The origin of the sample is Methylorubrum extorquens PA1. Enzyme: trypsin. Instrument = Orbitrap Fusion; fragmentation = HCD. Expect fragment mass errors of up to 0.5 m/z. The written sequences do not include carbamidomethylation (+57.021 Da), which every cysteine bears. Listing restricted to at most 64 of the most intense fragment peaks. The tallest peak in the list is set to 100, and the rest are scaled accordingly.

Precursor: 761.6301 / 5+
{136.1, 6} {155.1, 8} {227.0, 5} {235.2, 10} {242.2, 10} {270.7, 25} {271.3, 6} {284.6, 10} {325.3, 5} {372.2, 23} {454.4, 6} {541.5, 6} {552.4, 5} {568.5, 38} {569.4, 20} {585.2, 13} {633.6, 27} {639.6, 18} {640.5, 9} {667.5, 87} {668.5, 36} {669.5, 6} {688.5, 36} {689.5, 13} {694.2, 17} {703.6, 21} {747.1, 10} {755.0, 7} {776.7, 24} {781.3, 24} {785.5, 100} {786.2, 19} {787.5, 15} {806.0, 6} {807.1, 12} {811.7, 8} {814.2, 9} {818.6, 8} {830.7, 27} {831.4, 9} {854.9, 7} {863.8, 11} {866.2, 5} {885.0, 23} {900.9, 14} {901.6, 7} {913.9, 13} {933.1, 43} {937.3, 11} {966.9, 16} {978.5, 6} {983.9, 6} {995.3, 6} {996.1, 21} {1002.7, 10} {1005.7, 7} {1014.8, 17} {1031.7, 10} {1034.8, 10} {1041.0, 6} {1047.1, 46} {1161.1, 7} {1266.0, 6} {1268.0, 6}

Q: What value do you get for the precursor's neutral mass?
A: With 1.00728 as the proton mass, (m/z − 1.00728) × 5 = 3803.114 Da.

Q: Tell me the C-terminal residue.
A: R = arginine.

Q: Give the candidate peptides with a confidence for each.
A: SRQPVVPGSTGSYAVLPLRDIVVFPHMIVPLFVGR
Probability correct: 99%

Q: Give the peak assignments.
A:
- b(6)+, 667.5
- b(5)+, 568.5
- b(6)+ iso1, 668.5
- y(6)+, 688.5
- y(11)++, 633.6
- b(3)+, 372.2
- y(18)+++, 703.6
- a(6)+, 639.6
- y(7)+, 787.5
- y(8)+, 900.9
- y(6)+ iso1, 689.5
- y(10)++, 585.2
- y(24)+++, 913.9
- b(4)++, 235.2
- y(9)+, 1031.7
- b(5)++, 284.6
- b(19)++, 983.9
- y(27)+++, 995.3
- y(14)++, 806.0
- immonium Y, 136.1
- y(11)+, 1266.0

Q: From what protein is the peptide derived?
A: Lon protease (lon, A0AAX3WQH4), residues 6 to 40.

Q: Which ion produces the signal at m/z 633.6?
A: The peak at m/z 633.6 belongs to y(11)++, i.e. the last 11 residues (PHMIVPLFVGR), charge 2+.

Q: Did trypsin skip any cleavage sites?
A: missed=2; after R2 and R19.